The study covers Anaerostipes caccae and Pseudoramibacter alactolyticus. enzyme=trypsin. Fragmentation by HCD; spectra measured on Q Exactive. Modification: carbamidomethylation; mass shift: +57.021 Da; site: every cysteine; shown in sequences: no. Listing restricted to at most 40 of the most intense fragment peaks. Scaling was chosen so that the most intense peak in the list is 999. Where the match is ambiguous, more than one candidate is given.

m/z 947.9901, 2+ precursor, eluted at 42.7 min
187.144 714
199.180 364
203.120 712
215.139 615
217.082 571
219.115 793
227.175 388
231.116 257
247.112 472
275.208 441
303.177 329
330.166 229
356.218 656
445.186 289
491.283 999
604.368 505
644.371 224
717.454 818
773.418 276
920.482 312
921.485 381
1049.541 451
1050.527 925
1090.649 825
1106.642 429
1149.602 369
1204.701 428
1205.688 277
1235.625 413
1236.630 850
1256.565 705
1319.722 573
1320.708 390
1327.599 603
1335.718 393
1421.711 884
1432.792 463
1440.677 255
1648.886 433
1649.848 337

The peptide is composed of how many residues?
Its length is 16 residues.

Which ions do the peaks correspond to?
275.208  y2 +KK
491.283  y4 +TD
604.368  y5 +I
717.454  y6 +L
1090.649  y9 +PYI
1204.701  y10 +N
1319.722  y11 +D
1432.792  y12 +L
1648.886  y14 +SE
247.112  b2 +M(+15.99)V
219.115  a2
330.166  int. SEL

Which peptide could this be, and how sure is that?
M(+15.99)VSELDNPYILITDKK
Confidence in the match: 0.90
Other contenders: -

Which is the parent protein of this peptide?
Chaperonin GroEL (groL, E6MF26, Pseudoramibacter alactolyticus), residues 209 to 224.

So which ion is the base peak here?
What appears at m/z 491.283 is y4, namely the last 4 residues (TDKK), charge 1+.

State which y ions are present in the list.
y2, y4, y5, y6, y9, y10, y11, y12 and y14.

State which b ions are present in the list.
b2.